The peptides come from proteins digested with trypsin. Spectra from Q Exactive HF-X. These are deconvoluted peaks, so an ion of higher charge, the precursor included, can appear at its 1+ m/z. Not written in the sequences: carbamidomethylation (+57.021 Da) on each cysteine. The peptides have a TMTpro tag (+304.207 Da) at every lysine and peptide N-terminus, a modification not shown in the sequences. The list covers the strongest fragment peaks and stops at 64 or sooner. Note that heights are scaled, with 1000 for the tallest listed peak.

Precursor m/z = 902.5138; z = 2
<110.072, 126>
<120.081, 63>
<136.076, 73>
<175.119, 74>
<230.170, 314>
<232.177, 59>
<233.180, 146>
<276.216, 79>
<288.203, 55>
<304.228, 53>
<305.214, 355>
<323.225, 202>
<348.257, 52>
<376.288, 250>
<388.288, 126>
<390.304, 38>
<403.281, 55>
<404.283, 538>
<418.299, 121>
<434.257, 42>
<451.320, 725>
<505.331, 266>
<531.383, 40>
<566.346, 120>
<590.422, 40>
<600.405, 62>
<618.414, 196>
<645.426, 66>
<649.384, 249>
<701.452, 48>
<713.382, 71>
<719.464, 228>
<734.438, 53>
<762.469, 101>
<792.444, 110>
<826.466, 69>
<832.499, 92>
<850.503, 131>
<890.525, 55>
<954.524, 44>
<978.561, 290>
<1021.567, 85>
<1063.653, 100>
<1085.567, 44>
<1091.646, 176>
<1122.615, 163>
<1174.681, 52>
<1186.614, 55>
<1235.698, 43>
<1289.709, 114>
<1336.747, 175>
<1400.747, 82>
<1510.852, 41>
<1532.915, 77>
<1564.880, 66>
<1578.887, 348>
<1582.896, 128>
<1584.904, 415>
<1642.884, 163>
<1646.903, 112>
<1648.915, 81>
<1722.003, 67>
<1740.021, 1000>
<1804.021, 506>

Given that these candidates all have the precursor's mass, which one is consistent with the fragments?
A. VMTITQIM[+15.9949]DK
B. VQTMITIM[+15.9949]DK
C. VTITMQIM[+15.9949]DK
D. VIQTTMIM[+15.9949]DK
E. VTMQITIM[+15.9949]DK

C, peptide VTITMQIM[+15.9949]DK.

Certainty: 0.99
Labelled peaks:
451.320	y1+ +K
566.346	y2+ +D
713.382	y3+ +M[+15.9949]
826.466	y4+ +I
954.524	y5+ +Q
1085.567	y6+ +M
1186.614	y7+ +T
1400.747	y9+ +TI
404.283	b1+ +V
505.331	b2+ +T
618.414	b3+ +I
719.464	b4+ +T
850.503	b5+ +M
978.561	b6+ +Q
1091.646	b7+ +I
649.384	y3-CH4SO+
762.469	y4-CH4SO+
890.525	y5-CH4SO+
1021.567	y6-CH4SO+
1122.615	y7-CH4SO+
1235.698	y8-CH4SO+
1336.747	y9-CH4SO+
600.405	b3-H2O+
701.452	b4-H2O+
832.499	b5-H2O+
1174.681	b8-CH4SO+
1289.709	b9-CH4SO+
376.288	a1+
590.422	a3+
1063.653	a7+
1804.021	parent+
305.214	cleaved tag